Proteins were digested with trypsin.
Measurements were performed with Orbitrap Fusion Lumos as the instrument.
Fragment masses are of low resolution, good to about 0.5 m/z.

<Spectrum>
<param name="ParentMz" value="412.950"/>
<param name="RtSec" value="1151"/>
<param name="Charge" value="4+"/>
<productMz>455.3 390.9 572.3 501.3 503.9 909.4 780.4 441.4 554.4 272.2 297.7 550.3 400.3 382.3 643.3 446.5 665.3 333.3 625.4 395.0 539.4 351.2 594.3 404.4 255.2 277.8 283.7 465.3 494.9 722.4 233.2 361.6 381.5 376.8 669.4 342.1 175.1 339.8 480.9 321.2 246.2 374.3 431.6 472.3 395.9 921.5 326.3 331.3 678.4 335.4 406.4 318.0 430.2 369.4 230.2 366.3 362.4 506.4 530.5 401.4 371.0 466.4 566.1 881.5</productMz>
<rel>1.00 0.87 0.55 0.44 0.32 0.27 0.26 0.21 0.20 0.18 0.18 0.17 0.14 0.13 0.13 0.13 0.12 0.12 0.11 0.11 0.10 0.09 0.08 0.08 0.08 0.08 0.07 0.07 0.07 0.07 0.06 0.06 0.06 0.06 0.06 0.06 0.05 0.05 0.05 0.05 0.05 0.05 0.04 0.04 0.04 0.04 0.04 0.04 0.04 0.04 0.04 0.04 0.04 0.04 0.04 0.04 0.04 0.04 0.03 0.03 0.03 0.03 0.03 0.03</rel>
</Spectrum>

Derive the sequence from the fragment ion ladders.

For the precursor at m/z 412.950 in charge state 4+, the neutral mass is 1647.771 Da.

y ions read from the C-terminal end; the starting point is water plus a proton (19.018):
y1 175.1: +156.1 = R
y2 272.2: +97.1 = P
y3 400.3: +128.1 = K/Q
y4 501.3: +101.0 = T
y5 572.3: +71.0 = A
y6 643.3: +71.0 = A
Step from the last y ion to MH+: 1005.5 = a stretch that the mass alone does not identify

b series from the N-terminal end, starting value H+ (1.007):
b 351.2: +350.2 = a stretch that the mass alone does not identify
b 465.3: +114.1 = N
b 594.3: +129.0 = E
b 665.3: +71.0 = A
b 780.4: +115.1 = D
b 909.4: +129.0 = E

Given the precursor mass, the b ion at 909.4 and the y ion at 643.3 break bonds that are 97.1 apart: P

So far the sequence reads [gap 350.2]NEADEPAAT(K/Q)PR, with masses in place of the unread parts.

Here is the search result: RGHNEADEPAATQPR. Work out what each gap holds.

350.2 Da is RGH, whose residues add up to 350.181.
Its calculated mass is 1647.771 Da, and the precursor gives 1647.771.

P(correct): 99%
Assigned peaks:
ion	m/z
y1	175.1
y2	272.2
b5(2+)	297.7
b6(2+)	333.3
b3	351.2
b7(2+)	390.9
y3	400.3
y3 M+1	401.4
b8-H2O(2+)	446.5
b8(2+)	455.3
b4	465.3
y4	501.3
b9(2+)	503.9
b10(2+)	539.4
y5-H2O	554.4
y5	572.3
b5	594.3
b12(2+)	625.4
y6	643.3
b6	665.3
y7-H2O	722.4
b7	780.4
b8	909.4